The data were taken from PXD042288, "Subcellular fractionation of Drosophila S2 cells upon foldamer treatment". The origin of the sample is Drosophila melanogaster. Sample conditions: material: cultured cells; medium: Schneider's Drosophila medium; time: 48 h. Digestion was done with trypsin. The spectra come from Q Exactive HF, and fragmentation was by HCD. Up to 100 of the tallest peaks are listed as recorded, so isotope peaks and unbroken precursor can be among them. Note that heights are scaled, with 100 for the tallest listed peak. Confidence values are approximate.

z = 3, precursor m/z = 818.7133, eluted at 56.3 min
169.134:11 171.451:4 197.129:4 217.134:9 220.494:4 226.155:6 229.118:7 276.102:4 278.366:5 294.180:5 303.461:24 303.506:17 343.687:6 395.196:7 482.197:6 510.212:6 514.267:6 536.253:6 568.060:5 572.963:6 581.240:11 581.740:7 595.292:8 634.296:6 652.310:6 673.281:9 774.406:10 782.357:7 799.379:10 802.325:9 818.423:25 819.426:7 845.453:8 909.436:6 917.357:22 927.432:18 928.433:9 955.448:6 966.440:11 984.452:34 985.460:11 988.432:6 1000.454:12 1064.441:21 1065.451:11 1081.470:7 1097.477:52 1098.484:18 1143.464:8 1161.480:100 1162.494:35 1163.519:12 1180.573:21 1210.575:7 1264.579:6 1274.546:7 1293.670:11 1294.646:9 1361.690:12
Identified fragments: {"169.134": "internal-PV-CO", "197.129": "internal-PV", "395.196": "y3", "482.197": "b4", "581.240": "y9++", "581.740": "y9++ isotope", "595.292": "b5", "634.296": "b6-H2O", "652.310": "b6", "673.281": "y5", "782.357": "b7-NH3", "799.379": "b7", "802.325": "y6", "909.436": "b8-H2O", "917.357": "y7", "927.432": "b8", "928.433": "b8 isotope", "966.440": "b9-H2O", "984.452": "b9", "985.460": "b9 isotope", "1064.441": "y8", "1065.451": "y8 isotope", "1097.477": "y9-CH4SO", "1098.484": "y9-CH4SO isotope", "1143.464": "y9-H2O", "1161.480": "y9", "1180.573": "b11", "1274.546": "y10", "1293.670": "b12"}
Proposed sequence: ESHQLGFQGPVLPFDEYDM[+15.9949]TK [almost certain, 99%]
Modified residues: oxidation on M19
Chemical formula: C110H160N26O36S
Error: -1.2 ppm
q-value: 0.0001
Observed mass: 2453.118 Da
Order not shown by the fragments: E1-Q4, P10-V11, Y17-D18, M19-K21